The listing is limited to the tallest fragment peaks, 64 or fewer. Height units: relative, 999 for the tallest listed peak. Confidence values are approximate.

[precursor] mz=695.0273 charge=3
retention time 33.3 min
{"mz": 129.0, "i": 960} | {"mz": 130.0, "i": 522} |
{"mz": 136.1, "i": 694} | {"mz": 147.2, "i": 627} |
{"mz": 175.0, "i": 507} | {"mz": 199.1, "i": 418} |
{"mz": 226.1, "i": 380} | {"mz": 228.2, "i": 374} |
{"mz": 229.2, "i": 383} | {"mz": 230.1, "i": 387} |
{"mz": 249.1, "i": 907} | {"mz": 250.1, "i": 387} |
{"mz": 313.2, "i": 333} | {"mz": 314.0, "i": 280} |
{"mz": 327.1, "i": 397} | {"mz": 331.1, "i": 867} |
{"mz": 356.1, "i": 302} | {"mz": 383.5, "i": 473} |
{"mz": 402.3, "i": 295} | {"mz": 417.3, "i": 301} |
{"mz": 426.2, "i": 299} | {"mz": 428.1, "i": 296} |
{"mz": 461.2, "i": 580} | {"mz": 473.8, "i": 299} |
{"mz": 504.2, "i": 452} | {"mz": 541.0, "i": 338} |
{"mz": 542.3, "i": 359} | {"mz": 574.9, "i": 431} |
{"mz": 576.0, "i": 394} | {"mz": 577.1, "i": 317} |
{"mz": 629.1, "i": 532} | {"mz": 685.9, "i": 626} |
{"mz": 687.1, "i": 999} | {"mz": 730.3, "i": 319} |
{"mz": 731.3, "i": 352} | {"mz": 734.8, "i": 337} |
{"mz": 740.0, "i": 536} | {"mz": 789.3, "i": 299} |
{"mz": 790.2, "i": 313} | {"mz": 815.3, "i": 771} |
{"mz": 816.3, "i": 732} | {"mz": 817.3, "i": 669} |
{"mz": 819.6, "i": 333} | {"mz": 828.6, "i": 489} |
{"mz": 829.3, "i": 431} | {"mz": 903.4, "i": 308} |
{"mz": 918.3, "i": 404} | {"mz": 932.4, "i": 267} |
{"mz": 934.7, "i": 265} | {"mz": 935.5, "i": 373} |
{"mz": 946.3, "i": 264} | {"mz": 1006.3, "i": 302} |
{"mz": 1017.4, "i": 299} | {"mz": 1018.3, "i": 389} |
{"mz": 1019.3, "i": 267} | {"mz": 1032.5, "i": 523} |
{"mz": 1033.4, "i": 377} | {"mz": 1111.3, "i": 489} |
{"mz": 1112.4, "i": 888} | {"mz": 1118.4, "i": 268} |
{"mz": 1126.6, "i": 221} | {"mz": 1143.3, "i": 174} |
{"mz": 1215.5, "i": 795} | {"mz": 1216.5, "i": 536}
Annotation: {"y1 +R": 175.0, "y3 +EL": 417.3, "y6 +EAL": 730.3, "y8 +ES": 946.3, "y8^2": 473.8, "y9 +A": 1017.4, "y10 +T": 1118.4, "y11 +P": 1215.5, "y15^2": 828.6, "y17^3 +QT": 629.1, "b2 +TP": 199.1, "b3 +Q": 327.1, "b4 +T": 428.1, "y11 isotope": 1216.5}
Best match: TPQTPSKQPTAESEALELR
ID confidence: firm, 99%
Close rivals: none in contention
Modifications: none
Precursor error: +0.4 ppm
Bonds covered: 10 of 18
Taxon: Xenopus laevis
Measured neutral mass: 2082.060 Da
Order taken from the database: T1-P2, P5-Q8, E12-S13, E14-L16, E17-L18

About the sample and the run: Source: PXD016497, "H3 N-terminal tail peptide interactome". The sample was prepared from Xenopus laevis. Recorded for this sample: material: egg extract; extract: biotinylated H3.3 N-terminal tail peptide pull-down, streptavidin beads. Protease used: trypsin. Spectra from Orbitrap Fusion, fragmentation method HCD. Fragment tolerance: 0.5 m/z.